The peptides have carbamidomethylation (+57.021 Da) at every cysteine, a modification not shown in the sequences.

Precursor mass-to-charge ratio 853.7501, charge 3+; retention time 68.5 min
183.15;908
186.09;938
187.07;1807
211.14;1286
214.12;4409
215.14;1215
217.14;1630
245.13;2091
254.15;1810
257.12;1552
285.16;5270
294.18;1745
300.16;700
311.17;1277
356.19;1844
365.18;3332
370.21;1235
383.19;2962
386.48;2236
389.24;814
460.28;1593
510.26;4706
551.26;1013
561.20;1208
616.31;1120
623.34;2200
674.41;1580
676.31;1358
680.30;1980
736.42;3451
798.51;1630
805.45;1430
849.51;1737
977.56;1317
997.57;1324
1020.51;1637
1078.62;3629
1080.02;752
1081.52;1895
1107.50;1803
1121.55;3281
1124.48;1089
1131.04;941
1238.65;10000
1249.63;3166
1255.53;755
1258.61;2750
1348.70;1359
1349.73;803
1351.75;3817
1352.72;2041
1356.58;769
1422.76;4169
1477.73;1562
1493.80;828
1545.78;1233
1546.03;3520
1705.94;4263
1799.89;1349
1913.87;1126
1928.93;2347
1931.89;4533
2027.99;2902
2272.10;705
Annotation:
  389.24 y3+ +LEK
  460.28 y4+ +A
  674.41 y6+ +LT
  805.45 y7+ +M
  1249.63 y11+
  1348.70 y12+ +V
  1799.89 y17+
  1928.93 y18+ +E
  2027.99 y19+ +V
  1080.02 y20++ +M
  187.07 b2+ +EG
  300.16 b3+ +I
  616.31 y11-H2O++
  383.19 b4-H2O+
  186.09 GGA internal
Peptide call: EGITMVEGGAHEVSEEVMLTALEK 0.99
Molecular formula: C108H179N27O40S2
Calculated mass: 2558.2244 Da
Error: +1.6 ppm
Share of listed intensity explained: 18%
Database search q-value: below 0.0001
From protein: Polyribonucleotide nucleotidyltransferase (pnp, A0A0B7H0R7)
Measured neutral mass: 2558.228 Da
Residues the ladder does not order: E1-G2, G8-E12, S14-V17, L19-T20, L22-K24
Another precursor seems to contribute: VNAALCTQILISEFK (2+, m/z 853.96): b2+ 214.12, b3+ 285.16, y2+ 294.18, b4+ 356.19, y4+ 510.26, y5+ 623.34, y6+ 736.42, y7+ 849.51, y8+ 977.56, y9+ 1078.62, y10+ 1238.65, y12+ 1422.76, y13+ 1493.80

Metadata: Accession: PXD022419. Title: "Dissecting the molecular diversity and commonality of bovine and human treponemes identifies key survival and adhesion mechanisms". Recorded for this sample: organism: Treponema phagedenis; material: cell pellet. For digestion, trypsin was used. Data were collected on Q Exactive.